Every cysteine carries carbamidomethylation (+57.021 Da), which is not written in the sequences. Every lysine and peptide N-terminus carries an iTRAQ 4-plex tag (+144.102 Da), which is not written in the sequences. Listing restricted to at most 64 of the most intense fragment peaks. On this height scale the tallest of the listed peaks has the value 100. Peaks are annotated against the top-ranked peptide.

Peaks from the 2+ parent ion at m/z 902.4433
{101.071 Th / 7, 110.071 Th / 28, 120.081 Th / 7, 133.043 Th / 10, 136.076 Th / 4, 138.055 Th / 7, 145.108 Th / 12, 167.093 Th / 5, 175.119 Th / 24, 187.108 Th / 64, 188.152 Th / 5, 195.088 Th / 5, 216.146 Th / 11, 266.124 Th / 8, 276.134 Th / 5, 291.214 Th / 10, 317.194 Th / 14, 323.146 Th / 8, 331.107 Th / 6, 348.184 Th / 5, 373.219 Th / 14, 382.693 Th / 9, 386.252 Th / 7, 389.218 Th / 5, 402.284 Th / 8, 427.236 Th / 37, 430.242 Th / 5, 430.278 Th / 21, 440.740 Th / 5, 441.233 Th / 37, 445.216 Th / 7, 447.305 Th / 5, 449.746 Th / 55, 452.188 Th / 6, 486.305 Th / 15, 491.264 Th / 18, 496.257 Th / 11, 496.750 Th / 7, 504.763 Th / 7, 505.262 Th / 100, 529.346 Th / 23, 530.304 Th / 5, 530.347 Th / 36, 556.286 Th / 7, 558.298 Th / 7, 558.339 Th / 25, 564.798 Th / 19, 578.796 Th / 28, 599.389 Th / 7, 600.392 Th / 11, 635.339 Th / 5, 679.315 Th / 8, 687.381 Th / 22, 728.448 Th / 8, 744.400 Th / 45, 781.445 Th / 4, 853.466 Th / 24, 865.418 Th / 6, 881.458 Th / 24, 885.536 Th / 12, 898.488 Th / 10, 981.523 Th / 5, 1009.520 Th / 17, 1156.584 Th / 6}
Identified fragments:
- 187.108: y2 +PA
- 216.146: b1 +A
- 317.194: b2 +T
- 430.278: b3 +L
- 558.339: b4 +Q
- 687.381: b5 +E
- 744.400: b6 +G
- 881.458: b7 +H
- 441.233: b7^2
- 1009.520: b8 +Q
- 505.262: b8^2
- 1156.584: b9 +F
- 578.796: b9^2
- 635.339: b10^2 +L
- 496.257: b8-18^2
- 496.750: b8-17^2
- 188.152: a1
- 402.284: a3
- 853.466: a7
- 981.523: a8
- 167.093: int GH-28
- 195.088: int GH
- 266.124: int HQ
- 276.134: int QF
- 323.146: int GHQ
- 389.218: int QFL
- 452.188: int QEGH
- 101.071: Q immonium
- 110.071: H immonium
- 120.081: F immonium
- 133.043: C(cam) immonium
- 145.108: tag ion
Proposed sequence: ATLQEGHQFLCSTPA, near certain
Precursor mass error: -1.3 ppm
Backbone bonds with an ion: 11 of 14
Protein: Bis(5'-nucleosyl)-tetraphosphatase [asymmetrical] (Nudt2, P56380)
Residues: 133-147
Protein's organism: Mus musculus
Precursor neutral mass: 1802.872 Da
Order taken from the database: C11-T13, P14-A15

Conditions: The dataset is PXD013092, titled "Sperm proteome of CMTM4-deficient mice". Sample origin: Mus musculus. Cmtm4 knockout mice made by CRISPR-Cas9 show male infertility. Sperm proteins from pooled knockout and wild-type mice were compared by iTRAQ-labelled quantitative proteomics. Recorded for this sample: material: sperm; itraq mix: Cmtm4 knockout and wild type. The sample was digested using trypsin. Data acquired on Q Exactive.